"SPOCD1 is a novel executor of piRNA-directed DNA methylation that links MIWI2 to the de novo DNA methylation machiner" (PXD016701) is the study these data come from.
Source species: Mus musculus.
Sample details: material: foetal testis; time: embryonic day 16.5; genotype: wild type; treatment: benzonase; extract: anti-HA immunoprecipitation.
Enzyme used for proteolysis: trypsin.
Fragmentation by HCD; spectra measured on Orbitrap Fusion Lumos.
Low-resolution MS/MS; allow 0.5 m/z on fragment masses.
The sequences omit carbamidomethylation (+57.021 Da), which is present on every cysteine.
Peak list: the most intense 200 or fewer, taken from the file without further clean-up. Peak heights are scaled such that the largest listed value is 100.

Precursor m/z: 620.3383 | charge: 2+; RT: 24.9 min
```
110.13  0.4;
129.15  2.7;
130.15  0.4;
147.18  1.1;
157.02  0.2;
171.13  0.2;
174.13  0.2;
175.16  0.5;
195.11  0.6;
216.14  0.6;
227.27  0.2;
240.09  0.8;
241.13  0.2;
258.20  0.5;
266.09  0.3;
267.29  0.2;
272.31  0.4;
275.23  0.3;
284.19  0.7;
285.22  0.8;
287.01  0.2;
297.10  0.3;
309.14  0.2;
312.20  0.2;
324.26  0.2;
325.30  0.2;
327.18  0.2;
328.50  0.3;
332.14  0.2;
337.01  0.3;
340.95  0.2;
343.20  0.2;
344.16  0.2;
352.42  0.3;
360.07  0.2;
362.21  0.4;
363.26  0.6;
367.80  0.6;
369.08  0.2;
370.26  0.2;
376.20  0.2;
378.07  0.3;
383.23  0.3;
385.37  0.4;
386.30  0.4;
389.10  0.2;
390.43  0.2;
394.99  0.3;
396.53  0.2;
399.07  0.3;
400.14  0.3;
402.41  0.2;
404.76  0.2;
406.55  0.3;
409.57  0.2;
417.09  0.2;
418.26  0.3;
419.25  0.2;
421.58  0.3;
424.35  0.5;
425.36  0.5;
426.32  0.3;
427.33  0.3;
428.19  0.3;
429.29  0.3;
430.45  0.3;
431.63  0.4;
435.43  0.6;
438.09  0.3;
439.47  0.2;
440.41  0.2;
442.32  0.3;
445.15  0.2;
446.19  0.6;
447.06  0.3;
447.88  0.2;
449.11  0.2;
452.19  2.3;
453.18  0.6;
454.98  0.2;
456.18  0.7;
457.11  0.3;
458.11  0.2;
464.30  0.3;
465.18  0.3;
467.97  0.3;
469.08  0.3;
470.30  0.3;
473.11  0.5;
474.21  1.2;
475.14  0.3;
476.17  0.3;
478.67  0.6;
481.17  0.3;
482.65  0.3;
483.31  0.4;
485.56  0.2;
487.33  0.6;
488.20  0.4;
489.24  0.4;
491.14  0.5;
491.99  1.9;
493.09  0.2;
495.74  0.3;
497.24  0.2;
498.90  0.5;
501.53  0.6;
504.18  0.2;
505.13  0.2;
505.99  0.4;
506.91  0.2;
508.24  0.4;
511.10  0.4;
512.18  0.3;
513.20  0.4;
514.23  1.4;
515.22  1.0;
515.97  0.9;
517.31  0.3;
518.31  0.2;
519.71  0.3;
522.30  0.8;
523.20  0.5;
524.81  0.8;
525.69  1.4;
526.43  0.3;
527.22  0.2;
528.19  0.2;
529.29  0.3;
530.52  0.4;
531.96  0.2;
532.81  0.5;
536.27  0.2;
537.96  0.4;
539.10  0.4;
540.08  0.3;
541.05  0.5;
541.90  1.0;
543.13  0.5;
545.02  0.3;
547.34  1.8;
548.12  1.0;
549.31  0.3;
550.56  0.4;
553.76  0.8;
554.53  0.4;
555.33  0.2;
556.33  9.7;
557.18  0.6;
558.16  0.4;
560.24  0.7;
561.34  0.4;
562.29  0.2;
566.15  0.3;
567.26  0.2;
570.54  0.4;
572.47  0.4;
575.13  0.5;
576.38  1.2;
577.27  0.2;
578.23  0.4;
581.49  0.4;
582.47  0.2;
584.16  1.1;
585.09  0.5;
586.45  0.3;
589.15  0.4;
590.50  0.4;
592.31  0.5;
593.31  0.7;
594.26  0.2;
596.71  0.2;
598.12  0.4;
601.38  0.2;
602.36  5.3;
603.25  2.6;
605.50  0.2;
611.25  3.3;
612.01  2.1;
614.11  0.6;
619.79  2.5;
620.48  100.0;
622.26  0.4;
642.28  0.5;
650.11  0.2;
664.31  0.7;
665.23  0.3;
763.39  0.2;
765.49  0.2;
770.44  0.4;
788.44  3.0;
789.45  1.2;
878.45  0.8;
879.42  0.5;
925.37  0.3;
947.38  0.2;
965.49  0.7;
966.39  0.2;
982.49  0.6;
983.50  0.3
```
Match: KEGHPDTLSKK
Estimated confidence: confident, 99%
Modifications: none
Chemical formula: C53H90N16O18
Calculated mass: 1238.6619 Da
Backbone bonds with an ion: 7 of 10
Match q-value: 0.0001
Protein match: Protein S100-A9 (S100a9, P31725)
Location: 26-36
Protein's organism: Mus musculus
Peak identities: 556.33 -> y10++, 611.25 -> parent-H2O++, 788.44 -> y7, 129.15 -> y1-H2O, 452.19 -> b4, 491.99 -> y9++, 576.38 -> y5, 789.45 -> y7 iso1, 147.18 -> y1, 240.09 -> b2-H2O, 878.45 -> b8, 664.31 -> b6, 453.18 -> b4 iso1, 879.42 -> b8 iso1, 362.21 -> y3, 275.23 -> y2, 665.23 -> b6 iso1, 577.27 -> y5 iso1